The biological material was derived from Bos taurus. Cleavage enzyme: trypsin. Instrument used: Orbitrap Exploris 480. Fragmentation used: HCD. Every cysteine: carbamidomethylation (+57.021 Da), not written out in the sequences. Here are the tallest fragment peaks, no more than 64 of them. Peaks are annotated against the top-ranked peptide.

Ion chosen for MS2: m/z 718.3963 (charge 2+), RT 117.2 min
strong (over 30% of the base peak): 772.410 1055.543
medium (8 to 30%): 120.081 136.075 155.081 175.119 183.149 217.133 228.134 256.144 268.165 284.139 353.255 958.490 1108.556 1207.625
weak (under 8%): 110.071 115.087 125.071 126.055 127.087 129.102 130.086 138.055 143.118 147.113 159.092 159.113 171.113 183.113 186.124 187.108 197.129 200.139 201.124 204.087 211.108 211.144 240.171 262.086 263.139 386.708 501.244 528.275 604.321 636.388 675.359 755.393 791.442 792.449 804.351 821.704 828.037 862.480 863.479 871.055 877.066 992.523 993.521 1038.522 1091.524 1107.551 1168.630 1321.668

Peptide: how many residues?
Residues: 13.

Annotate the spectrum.
y1 (175.119), y5 (604.321), y6 (675.359), y7 (772.410), y7²⁺ (386.708), y8 (958.490), y9 (1055.543), y9²⁺ (528.275), y10 (1168.630), b2 (171.113), b3 (268.165), y9-NH3 (1038.522), a2 (143.118), a3 (240.171), int. GP-CO (127.087), int. GP (155.081), int. PL-CO (183.149), int. PL (211.144), int. PW-CO (256.144), int. PW (284.139), int. PAGFQ (501.244), immonium F (120.081), immonium W (159.092)

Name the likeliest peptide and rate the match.
LGPLPWPAGFQPR
Conf.: 99%

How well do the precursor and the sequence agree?
The mass error is +0.6 ppm, as the calculated m/z is 718.3959.

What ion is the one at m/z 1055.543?
m/z 1055.543, ion y9, the last 9 residues (PWPAGFQPR), charge 1+.

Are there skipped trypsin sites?
None present.

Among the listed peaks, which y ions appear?
y1, y5, y6, y7, y8, y9 and y10.